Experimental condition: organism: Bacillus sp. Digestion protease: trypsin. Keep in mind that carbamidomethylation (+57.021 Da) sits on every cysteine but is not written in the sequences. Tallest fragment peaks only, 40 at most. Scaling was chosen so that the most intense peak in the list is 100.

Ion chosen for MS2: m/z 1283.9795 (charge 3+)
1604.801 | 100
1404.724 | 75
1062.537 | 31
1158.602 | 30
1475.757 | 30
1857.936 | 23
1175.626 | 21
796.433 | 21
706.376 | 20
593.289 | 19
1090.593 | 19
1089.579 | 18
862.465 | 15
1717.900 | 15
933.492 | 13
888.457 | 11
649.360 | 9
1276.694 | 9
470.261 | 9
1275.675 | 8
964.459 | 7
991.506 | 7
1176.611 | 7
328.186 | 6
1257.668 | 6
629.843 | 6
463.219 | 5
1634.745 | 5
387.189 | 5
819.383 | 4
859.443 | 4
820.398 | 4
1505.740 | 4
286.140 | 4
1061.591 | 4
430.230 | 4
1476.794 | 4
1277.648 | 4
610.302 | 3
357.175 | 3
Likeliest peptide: VVELAHFHGVSVEAELGTVGGQEDDVIAEGVIYADPK, almost certain
Mods: none | Formula: C171H265N43O58 | Calculated mass: 3848.9109 Da | Precursor error: +1.5 ppm | Matched intensity: 84% | Cleavages seen: 18 of 36 | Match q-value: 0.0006 | Residues the ladder does not order: V1-E3, L4-H6, G9-V10, G17-V26, G30-V31, A34-K37
Interpreted peaks: 286.140 int EGV, 328.186 b3, 357.175 int AEGV, 430.230 y4, 463.219 int IYAD, 593.289 y5, 649.360 b6, 706.376 y6, 796.433 b7, 859.443 b16++, 862.465 y8, 933.492 b8, 991.506 y9, 1061.591 a10, 1062.537 y10, 1089.579 b10, 1158.602 b11-H2O, 1175.626 y11, 1176.611 b11, 1257.668 b12-H2O, 1275.675 b12, 1404.724 b13, 1475.757 b14, 1604.801 b15, 1717.900 b16, 1857.936 b18-H2O